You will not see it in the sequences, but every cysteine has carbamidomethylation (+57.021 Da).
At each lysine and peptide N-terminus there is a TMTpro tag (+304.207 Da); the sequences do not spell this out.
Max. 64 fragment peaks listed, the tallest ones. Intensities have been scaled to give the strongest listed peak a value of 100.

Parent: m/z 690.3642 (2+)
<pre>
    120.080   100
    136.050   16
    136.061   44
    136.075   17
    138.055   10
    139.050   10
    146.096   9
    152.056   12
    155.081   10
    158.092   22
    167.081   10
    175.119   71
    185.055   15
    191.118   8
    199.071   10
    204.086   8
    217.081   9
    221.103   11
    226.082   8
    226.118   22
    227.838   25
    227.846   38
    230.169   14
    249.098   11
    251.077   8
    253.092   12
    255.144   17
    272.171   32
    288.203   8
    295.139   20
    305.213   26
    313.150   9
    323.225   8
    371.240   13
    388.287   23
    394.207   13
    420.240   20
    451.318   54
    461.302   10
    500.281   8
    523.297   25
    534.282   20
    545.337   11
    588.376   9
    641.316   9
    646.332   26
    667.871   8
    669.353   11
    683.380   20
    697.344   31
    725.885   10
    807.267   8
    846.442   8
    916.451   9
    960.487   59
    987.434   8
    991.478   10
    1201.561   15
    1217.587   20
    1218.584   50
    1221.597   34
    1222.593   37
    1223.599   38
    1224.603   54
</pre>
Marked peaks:
y1	175.119
y8	960.487
y2	272.171
b3	697.344
whole tag	305.213
y1-NH3	158.092
b1	420.240
b2	534.282
y6	683.380
int(PQS-H2O)	295.139
y2-NH3	255.144
imm Y	136.075
y3	371.240
a3	669.353
b6-H2O	991.478
int(PQS)	313.150
y7	846.442
Interpretation: DNYPQSVPR - 99%
Modifications: only the fixed ones; Monoisotopic mass: 1378.7166 Da; Precursor error: -2.0 ppm; Share of listed intensity explained: 31%; Backbone bonds with an ion: 6 of 8; Source protein: Unconventional myosin-Ic (MYO1C, O00159); Protein positions: 886-894; Protein's organism: Homo sapiens; Precursor neutral mass: 1378.714 Da; Order not shown by the fragments: P4-S6

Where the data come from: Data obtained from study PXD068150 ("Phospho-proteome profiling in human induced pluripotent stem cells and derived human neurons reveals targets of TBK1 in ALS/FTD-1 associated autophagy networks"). The sample under study is from Homo sapiens. The sample: method: TMTpro 18-plex, Orbitrap HCD MS2. Peptides were produced with trypsin as the protease. Fragmentation method: HCD.